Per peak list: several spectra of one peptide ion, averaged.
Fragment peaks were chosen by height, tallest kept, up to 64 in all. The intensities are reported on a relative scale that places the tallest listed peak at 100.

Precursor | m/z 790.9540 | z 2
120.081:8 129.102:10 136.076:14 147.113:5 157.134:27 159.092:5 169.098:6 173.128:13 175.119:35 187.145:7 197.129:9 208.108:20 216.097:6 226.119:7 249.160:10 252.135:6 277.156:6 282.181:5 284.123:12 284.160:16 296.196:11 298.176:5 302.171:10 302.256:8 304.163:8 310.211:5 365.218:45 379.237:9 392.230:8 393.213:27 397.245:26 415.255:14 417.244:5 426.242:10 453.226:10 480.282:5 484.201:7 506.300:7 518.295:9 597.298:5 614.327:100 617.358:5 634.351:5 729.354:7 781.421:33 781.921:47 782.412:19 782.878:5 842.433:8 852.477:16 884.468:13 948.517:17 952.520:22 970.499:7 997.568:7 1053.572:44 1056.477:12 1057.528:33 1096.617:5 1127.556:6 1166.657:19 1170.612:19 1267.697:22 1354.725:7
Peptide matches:
#1 ISITLTTPHVTIER 0.99
Calculated monoisotopic mass: 1579.8934 Da | Matched intensity: 29% | Bond coverage: 10 of 13
Interpreted peaks:
m/z 173.13: a2
m/z 175.12: y1
m/z 284.16: internal-SIT-H2O
m/z 296.20: b3-H2O
m/z 302.17: internal-SIT
m/z 304.16: y2
m/z 397.25: b4-H2O
m/z 415.26: b4
m/z 417.24: y3
m/z 426.24: y7++
m/z 518.30: y4
m/z 617.36: y5
m/z 634.35: y11++
m/z 952.52: y8
m/z 1053.57: y9
m/z 1166.66: y10
m/z 1267.70: y11

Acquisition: The analysed material came from Escherichia coli. Fragmentation mode: HCD.